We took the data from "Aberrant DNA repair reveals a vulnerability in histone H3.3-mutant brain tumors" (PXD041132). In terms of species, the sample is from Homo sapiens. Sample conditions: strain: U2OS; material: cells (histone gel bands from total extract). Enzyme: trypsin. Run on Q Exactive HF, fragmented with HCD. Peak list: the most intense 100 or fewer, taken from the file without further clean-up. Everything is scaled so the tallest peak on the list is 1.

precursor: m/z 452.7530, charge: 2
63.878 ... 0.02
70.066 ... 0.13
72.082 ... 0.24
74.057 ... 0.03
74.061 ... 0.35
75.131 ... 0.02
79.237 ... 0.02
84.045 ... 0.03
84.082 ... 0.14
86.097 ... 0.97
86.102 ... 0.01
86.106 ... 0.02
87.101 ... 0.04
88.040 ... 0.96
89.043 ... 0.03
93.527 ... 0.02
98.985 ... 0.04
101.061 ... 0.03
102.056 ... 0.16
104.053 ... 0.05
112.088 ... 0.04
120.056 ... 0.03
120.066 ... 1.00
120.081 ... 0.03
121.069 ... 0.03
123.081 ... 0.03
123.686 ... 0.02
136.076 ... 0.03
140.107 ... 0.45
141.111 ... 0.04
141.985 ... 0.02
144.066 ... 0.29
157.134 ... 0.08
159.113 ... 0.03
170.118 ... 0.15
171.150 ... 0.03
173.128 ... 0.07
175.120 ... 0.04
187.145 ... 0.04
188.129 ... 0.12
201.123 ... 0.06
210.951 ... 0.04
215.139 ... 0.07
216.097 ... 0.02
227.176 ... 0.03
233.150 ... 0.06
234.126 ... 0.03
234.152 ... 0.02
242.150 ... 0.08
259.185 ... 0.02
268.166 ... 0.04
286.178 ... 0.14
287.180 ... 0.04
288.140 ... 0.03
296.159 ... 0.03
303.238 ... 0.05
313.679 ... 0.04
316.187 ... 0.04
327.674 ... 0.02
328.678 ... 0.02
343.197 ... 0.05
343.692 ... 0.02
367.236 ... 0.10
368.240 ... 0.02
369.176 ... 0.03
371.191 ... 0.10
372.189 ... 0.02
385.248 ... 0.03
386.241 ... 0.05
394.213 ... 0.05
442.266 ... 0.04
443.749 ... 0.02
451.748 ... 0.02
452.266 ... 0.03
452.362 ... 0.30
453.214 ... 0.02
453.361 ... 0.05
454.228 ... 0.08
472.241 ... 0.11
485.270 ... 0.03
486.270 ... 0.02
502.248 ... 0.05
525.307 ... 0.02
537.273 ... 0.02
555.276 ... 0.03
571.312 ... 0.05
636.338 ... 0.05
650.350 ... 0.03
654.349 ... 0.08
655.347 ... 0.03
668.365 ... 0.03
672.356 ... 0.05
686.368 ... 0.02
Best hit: VTK[Propionyl]GETLT [0.90]
Mods: propionylation on K3; Chemical formula: C39H69N9O15; Monoisotopic mass: 903.4913 Da; Share of listed intensity explained: 51%; Backbone bonds with an ion: 6 of 7; Taxon: Homo sapiens
Fragment ions:
- 72.082: imm V
- 74.061: imm T
- 84.045: imm E-H2O
- 86.097: imm L/I
- 87.101: imm L/I M+1
- 102.056: y(1)-H2O
- 120.066: y(1)
- 121.069: y(1) M+1
- 173.128: a(2)
- 201.123: b(2)
- 215.139: y(2)-H2O
- 233.150: y(2)
- 234.152: y(2) M+1
- 242.150: internal K[Propionyl]G
- 268.166: internal TK[Propionyl]-H2O
- 286.178: internal TK[Propionyl]
- 287.180: internal TK[Propionyl] M+1
- 316.187: y(3)-H2O
- 327.674: b(6)-H2O²⁺
- 343.197: internal TK[Propionyl]G
- 343.692: y(6)-H2O²⁺
- 367.236: b(3)-H2O
- 368.240: b(3)-H2O M+1
- 371.191: internal K[Propionyl]GE
- 385.248: b(3)
- 394.213: y(7)-H2O²⁺
- 442.266: b(4)
- 443.749: prec-H2O²⁺
- 472.241: internal TK[Propionyl]GE
- 502.248: y(5)-H2O
- 571.312: b(5)
- 654.349: b(6)-H2O
- 655.347: b(6)-H2O M+1
- 672.356: b(6)
- 686.368: y(6)-H2O